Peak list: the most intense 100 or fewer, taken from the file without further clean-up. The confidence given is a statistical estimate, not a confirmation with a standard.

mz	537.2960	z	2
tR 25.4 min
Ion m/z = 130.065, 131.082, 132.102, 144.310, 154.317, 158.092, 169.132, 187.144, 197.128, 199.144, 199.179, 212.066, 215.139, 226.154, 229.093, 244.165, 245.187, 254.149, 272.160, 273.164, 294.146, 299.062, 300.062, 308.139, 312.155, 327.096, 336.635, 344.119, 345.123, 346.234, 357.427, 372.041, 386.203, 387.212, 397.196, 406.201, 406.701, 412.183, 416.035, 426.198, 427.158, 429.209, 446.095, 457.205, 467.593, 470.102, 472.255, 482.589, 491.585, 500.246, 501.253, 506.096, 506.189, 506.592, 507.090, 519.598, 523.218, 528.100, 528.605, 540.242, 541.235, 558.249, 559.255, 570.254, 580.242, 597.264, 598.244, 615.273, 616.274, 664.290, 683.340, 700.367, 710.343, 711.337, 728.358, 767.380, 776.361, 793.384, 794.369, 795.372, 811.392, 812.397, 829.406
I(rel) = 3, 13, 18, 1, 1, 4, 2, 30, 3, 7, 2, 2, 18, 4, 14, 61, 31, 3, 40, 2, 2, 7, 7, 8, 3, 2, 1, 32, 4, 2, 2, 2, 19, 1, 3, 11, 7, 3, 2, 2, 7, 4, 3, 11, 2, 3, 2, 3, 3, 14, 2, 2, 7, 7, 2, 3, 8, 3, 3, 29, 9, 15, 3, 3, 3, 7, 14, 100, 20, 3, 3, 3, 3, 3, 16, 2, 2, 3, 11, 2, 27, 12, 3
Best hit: (+57.02)-TINNDITLL - 0.70
Observed mass: 1072.577 Da
Fragment assignments: y_1 132.10 | y_2 245.19 | y_3 346.23 | b_2 272.16 | b_3 386.20 | b_4 500.25 | b_5 615.27 | b_6 728.36 | b_7 829.41 | b_2-H2O 254.15 | b_5-H2O 597.26 | b_5-NH3 598.24 | b_6-H2O 710.34 | b_6-NH3 711.34 | b_7-H2O 811.39 | a_1 131.08 | a_2 244.17 | a_4 472.26 | a_6 700.37 | internal IT-CO 187.14 | internal IT-H2O 197.13 | internal IT 215.14 | internal NN 229.09 | internal NND 344.12 | internal INND 457.21 | b_2 isotope 273.16 | internal NND isotope 345.12 | b_4 isotope 501.25 | b_5 isotope 616.27 | b_7-H2O isotope 812.40

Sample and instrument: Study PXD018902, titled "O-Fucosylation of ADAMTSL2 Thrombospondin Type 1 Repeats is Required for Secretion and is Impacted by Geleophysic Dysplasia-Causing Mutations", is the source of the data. The sample derives from Mus musculus. Conditions of this sample: strain: HEK293T (expression host); material: purified recombinant ADAMTSL2-Myc-6xHis protein. Proteolysis: chymotrypsin. Which instrument and fragmentation? Q Exactive and HCD.